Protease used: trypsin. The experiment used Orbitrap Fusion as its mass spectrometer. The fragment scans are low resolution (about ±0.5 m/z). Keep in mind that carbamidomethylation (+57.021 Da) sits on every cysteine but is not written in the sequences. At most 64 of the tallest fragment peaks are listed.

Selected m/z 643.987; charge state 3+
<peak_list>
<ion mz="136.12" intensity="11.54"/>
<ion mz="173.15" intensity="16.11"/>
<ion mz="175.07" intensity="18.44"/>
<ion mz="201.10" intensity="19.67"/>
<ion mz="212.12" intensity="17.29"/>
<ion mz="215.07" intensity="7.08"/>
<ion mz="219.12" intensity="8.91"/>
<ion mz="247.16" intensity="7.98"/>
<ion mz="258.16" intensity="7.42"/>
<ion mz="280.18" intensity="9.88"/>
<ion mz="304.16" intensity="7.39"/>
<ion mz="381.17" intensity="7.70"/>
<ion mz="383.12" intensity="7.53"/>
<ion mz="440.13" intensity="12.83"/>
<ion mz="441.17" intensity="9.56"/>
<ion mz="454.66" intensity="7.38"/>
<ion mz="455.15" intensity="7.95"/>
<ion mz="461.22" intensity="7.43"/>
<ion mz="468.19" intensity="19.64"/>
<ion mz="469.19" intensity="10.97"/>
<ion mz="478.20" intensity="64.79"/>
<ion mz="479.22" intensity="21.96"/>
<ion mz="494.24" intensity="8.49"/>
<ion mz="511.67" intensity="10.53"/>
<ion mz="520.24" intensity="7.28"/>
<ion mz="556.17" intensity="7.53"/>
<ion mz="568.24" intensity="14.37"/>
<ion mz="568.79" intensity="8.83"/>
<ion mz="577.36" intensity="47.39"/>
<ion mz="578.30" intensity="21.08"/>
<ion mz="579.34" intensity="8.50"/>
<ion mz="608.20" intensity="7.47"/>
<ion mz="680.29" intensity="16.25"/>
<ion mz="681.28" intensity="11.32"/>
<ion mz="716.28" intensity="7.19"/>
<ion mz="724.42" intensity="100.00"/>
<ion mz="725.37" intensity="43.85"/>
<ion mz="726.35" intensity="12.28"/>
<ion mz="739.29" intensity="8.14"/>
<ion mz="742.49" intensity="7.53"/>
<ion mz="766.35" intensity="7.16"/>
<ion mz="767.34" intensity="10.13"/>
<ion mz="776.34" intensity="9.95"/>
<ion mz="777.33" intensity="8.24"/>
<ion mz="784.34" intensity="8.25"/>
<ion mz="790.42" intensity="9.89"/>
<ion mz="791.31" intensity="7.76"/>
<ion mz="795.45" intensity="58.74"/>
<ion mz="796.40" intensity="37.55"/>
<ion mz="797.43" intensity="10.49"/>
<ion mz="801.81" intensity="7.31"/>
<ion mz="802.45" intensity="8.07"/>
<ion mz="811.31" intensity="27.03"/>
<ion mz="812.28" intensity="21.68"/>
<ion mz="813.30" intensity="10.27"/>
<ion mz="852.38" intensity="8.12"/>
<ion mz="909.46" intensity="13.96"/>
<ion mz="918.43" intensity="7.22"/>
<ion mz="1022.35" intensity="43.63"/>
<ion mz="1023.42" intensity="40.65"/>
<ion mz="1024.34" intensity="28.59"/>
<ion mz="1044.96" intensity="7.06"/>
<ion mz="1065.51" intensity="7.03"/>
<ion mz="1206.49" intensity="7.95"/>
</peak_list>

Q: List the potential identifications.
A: GCLHPDMPNLAFVGFVR
Confidence: 0.99

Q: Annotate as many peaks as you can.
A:
y6 724.42
y4 478.20
y7 795.45
y5 577.36
y6 isotope 725.37
b9 1022.35
y7 isotope 796.40
b7 811.31
y4 isotope 479.22
y5 isotope 578.30
b4 468.19
y1 175.07
b6 680.29
b10++ 568.24
b9++ or y9++ 511.67
b11 1206.49
y4-NH3 461.22

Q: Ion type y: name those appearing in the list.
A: y1, y4, y5, y6 and y7.

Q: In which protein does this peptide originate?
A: 4-hydroxybenzoate brominase (decarboxylating) (Tery_3826, Q10Y04), residues 370 to 386.

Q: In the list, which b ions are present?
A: b4, b6, b7, b9, b10 and b11.